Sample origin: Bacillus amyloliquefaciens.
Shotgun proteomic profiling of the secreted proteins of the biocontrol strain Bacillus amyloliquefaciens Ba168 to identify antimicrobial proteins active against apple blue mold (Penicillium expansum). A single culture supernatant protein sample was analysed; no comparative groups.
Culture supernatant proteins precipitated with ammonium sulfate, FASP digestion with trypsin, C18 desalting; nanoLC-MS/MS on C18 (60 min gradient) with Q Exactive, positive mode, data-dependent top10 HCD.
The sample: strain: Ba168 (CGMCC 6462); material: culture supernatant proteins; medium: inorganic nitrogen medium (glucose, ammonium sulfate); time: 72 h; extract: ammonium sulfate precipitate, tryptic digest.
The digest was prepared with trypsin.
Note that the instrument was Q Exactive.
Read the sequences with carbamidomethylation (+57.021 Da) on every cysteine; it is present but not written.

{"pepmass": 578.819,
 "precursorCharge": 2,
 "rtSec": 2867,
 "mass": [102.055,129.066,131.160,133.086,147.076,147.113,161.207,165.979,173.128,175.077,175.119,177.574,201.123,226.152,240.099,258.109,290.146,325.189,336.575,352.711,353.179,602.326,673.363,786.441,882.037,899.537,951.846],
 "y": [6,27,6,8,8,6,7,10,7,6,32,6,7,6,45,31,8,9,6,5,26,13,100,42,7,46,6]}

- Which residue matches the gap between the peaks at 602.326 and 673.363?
  A residue mass of 71.037, that of alanine (A), matches the observed gap of 71.037.

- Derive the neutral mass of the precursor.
  The neutral mass is 1155.623 Da, from (m/z − 1.00728) × 2.

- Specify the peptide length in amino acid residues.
  Peptide length = 10 residues.

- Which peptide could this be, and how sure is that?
    EQLIANVVDR | 0.99

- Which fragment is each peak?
  a1 = 102.06, y1 = 175.12, b2-H2O = 240.10, b2 = 258.11, y2 = 290.15, b3-H2O = 353.18, y5 = 602.33, y6 = 673.36, y7 = 786.44, y8 = 899.54